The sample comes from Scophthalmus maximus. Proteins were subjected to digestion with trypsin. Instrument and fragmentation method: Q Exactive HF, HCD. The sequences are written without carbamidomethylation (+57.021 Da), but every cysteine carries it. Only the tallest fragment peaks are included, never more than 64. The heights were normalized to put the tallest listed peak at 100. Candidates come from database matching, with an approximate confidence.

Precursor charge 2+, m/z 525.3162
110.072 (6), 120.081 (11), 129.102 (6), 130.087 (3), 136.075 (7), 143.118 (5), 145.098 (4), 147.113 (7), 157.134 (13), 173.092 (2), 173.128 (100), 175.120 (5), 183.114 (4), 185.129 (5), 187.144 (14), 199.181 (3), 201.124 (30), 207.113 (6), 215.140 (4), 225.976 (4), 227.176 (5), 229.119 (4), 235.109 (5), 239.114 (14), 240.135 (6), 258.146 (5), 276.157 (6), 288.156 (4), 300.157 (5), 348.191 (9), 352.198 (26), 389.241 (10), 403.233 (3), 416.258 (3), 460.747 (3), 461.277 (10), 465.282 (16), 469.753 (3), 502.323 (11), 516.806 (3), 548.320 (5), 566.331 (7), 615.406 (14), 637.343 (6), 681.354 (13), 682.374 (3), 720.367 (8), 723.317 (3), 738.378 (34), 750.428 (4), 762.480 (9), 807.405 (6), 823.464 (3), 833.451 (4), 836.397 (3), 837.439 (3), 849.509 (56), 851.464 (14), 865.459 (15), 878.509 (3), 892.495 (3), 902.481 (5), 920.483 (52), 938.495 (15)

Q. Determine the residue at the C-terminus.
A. K, that is, lysine.

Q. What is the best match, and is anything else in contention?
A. SLSFILLEK
Probability correct: 99%

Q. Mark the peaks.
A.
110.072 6 unassigned
120.081 11 F immonium
129.102 6 y1-H2O
130.087 3 y1-NH3
136.075 7 unassigned
143.118 5 unassigned
145.098 4 unassigned
147.113 7 y1
157.134 13 unassigned
173.092 2 unassigned
173.128 100 a2
175.120 5 unassigned
183.114 4 b2-H2O
185.129 5 unassigned
187.144 14 unassigned
199.181 3 internal IL-CO
201.124 30 b2
207.113 6 internal SF-CO
215.140 4 unassigned
225.976 4 unassigned
227.176 5 internal IL
229.119 4 unassigned
235.109 5 internal SF
239.114 14 unassigned
240.135 6 unassigned
258.146 5 y2-H2O
276.157 6 y2
288.156 4 b3
300.157 5 unassigned
348.191 9 internal LSF
352.198 26 unassigned
389.241 10 y3
403.233 3 unassigned
416.258 3 y7-H2O++
460.747 3 unassigned
461.277 10 internal LSFI
465.282 16 unassigned
469.753 3 unassigned
502.323 11 y4
516.806 3 prec-NH3++
548.320 5 unassigned
566.331 7 unassigned
615.406 14 y5
637.343 6 unassigned
681.354 13 unassigned
682.374 3 unassigned
720.367 8 unassigned
723.317 3 unassigned
738.378 34 unassigned
750.428 4 unassigned
762.480 9 y6
807.405 6 unassigned
823.464 3 unassigned
833.451 4 unassigned
836.397 3 unassigned
837.439 3 unassigned
849.509 56 y7
851.464 14 unassigned
865.459 15 unassigned
878.509 3 unassigned
892.495 3 unassigned
902.481 5 unassigned
920.483 52 unassigned
938.495 15 unassigned

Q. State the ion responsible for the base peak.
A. The m/z 173.128 peak is a2, meaning the first 2 residues (SL), charge 1+, minus CO.

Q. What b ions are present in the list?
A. b2 and b3.

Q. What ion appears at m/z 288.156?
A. m/z 288.156 represents b3, namely the first 3 residues (SLS), charge 1+.